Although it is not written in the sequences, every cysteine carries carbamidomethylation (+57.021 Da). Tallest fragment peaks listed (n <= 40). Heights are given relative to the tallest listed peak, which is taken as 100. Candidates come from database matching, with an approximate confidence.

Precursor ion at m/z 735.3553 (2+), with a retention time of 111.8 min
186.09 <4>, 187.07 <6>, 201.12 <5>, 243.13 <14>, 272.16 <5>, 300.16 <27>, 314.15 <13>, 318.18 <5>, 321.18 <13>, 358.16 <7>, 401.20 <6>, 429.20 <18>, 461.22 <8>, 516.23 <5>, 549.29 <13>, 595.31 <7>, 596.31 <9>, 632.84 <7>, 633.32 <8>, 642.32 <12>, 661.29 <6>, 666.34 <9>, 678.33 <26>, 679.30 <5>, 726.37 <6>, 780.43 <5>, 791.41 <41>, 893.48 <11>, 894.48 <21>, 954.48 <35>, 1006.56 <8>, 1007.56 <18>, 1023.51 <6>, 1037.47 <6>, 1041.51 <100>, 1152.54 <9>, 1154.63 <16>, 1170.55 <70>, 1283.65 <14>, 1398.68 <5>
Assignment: ADIESYLEK(succ)SSK
Confidence in the match: 0.95
Other contenders: none in contention
Elemental formula: C63H100N14O26
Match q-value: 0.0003
Protein's organism: Saccharomyces cerevisiae
Neutral mass: 1468.696 Da
Order taken from the database: S10-K12
Annotation: y3 (321.18), y4 (549.29), y5 (678.33), y6 (791.41), y7 (954.48), y8 (1041.51), y9 (1170.55), y10 (1283.65), y10++ (642.32), y11 (1398.68), b2 (187.07), b3 (300.16), b4 (429.20), b5 (516.23), b6 (679.30), y8-H2O (1023.51), y9-H2O (1152.54), y10-H2O++ (633.32), b6-H2O (661.29), a3 (272.16), a4 (401.20), int IE (243.13), int EK(succ) (358.16)

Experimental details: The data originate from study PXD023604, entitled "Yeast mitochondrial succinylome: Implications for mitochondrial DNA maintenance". Sample from Saccharomyces cerevisiae. Conditions of this sample: material: mitochondria (mitoplasts); genotype: wild type; extract: anti-succinyllysine enrichment. The proteins were cleaved with trypsin. MS/MS on LTQ Orbitrap Elite, fragmentation by HCD.